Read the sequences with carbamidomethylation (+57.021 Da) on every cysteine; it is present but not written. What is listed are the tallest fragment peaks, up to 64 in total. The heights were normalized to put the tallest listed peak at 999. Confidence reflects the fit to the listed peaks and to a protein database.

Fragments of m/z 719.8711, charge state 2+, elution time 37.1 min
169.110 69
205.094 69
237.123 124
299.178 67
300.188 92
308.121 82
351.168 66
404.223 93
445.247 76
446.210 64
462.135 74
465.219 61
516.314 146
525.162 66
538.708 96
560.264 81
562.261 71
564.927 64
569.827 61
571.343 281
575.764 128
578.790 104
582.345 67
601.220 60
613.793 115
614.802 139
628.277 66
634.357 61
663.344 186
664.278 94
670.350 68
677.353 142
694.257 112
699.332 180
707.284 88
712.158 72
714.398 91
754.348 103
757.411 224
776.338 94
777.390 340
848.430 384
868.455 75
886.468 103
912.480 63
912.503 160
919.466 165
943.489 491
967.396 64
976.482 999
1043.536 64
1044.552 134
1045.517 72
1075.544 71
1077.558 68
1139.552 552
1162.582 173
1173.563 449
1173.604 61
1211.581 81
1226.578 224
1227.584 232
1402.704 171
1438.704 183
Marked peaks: y5 = 516.314 | y6 +M(ox) = 663.344 | y7 +N = 777.390 | y8 +A = 848.430 | y9 +A = 919.466 | y10 +G = 976.482 | y11 +Y = 1139.552 | y12 +S = 1226.578 | y12^2 = 613.793 | b3 +LVS = 300.188 | y11-64 = 1075.544 | y12-64 = 1162.582 | b4-18 = 445.247 | SYG internal = 308.121 | y12 iso1 = 1227.584
Call: LVSYGAANM(ox)LAGQK
Estimated probability: 99%
Other candidates: none found
Modified residues: oxidation on M9
Molecular formula: C62H103N17O20S
Calculated monoisotopic mass: 1437.7286 Da
Precursor error: -0.7 ppm
Bonds covered: 8 of 13
Measured neutral mass: 1437.728 Da
Residues whose order the peaks leave open: L1-V2, L10-K14

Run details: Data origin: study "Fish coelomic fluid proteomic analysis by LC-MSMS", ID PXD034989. The enzyme used for digestion was trypsin. Acquired on timsTOF Pro.